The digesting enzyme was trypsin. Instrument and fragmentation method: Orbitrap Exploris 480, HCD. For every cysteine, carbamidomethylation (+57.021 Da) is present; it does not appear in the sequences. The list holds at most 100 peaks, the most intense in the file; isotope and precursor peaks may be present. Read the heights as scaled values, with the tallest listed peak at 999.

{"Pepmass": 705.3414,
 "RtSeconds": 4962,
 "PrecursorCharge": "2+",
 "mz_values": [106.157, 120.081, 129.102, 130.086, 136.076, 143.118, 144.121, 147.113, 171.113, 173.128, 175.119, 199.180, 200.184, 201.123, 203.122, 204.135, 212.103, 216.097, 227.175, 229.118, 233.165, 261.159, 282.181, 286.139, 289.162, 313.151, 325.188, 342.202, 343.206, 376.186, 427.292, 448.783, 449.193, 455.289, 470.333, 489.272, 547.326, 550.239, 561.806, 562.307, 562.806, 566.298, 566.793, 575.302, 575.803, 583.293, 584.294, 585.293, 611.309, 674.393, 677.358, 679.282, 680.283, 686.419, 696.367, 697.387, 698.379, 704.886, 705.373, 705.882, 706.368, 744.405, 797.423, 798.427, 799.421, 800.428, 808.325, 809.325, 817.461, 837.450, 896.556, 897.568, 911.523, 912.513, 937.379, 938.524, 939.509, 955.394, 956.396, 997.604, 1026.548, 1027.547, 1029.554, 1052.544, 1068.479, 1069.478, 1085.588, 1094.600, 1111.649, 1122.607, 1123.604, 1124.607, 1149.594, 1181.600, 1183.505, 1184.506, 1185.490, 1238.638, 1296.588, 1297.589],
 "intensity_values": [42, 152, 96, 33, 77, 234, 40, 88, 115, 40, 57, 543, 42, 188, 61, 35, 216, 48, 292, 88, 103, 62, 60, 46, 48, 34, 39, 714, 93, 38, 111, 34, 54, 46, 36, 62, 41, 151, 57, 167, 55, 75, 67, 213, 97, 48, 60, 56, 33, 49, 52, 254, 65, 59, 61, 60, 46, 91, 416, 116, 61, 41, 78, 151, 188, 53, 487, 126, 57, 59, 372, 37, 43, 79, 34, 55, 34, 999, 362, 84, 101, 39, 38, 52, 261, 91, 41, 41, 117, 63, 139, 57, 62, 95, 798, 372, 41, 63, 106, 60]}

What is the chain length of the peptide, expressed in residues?
12 amino acid residues.

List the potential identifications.
ILDIFEETCGGR (99%)

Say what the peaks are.
imm(F) = 120.081 | y1 = 175.119 | a2 = 199.180 | a2 M+1 = 200.184 | b2 = 227.175 | int LD = 229.118 | int IF-CO = 233.165 | int IF = 261.159 | y3 = 289.162 | b3 = 342.202 | b3 M+1 = 343.206 | int DIF = 376.186 | a4 = 427.292 | y4 = 449.193 | b4 = 455.289 | int LDIF = 489.272 | y5 = 550.239 | y6 = 679.282 | y6 M+1 = 680.283 | y7 = 808.325 | y7 M+1 = 809.325 | y8-H2O = 937.379 | y8 = 955.394 | y8 M+1 = 956.396 | y9 = 1068.479 | y9 M+1 = 1069.478 | y10 = 1183.505 | y10 M+1 = 1184.506 | y11 = 1296.588 | y11 M+1 = 1297.589
Likely also present: ISVNTPIAQGLLGK [z=2] - y1 = 147.113 | b2 = 201.123 | y2 = 204.135 | y7 = 686.419 | y9 = 896.556 | y10 = 997.604 | y11 = 1111.649